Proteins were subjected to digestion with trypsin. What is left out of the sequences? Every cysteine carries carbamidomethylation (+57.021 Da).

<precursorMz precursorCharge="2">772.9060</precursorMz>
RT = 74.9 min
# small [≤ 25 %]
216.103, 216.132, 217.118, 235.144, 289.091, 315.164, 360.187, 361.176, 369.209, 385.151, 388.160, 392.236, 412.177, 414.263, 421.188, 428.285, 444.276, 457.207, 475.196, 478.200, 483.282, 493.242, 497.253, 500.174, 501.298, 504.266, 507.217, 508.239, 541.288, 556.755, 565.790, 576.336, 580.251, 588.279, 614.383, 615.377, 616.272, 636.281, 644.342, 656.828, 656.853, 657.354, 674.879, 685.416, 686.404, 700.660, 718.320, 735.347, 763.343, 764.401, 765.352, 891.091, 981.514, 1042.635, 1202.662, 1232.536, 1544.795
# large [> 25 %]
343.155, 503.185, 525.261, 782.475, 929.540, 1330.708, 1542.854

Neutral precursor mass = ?
1543.797 Da, found by subtracting 1.00728 from the m/z and multiplying the difference by 2.

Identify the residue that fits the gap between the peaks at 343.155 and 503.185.
They sit 160.030 apart, and that matches cysteine (C) with carbamidomethylation (residue mass 160.031).

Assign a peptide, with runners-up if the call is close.
DVQCIFPALGPLSK
P(correct): 99%

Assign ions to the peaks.
782.475 -> y8, 929.540 -> y9, 1330.708 -> y12, 503.185 -> b4, 343.155 -> b3, 501.298 -> y5, 1544.795 -> precursor, 763.343 -> b6, 616.272 -> b5, 588.279 -> a5, 657.354 -> y12-NH3^2+, 656.853 -> y12-H2O^2+, 1042.635 -> y10, 388.160 -> internal VQC, 444.276 -> y4, 421.188 -> internal CIF, 475.196 -> a4, 614.383 -> y6, 735.347 -> a6, 685.416 -> y7, 483.282 -> y5-H2O, 1202.662 -> y11, 216.132 -> y2-H2O, 217.118 -> y2-NH3, 764.401 -> precursor-NH3^2+, 315.164 -> a3

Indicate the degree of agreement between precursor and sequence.
-6.1 ppm, based on a calculated m/z of 772.9107.

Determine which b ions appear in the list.
b3, b4, b5 and b6.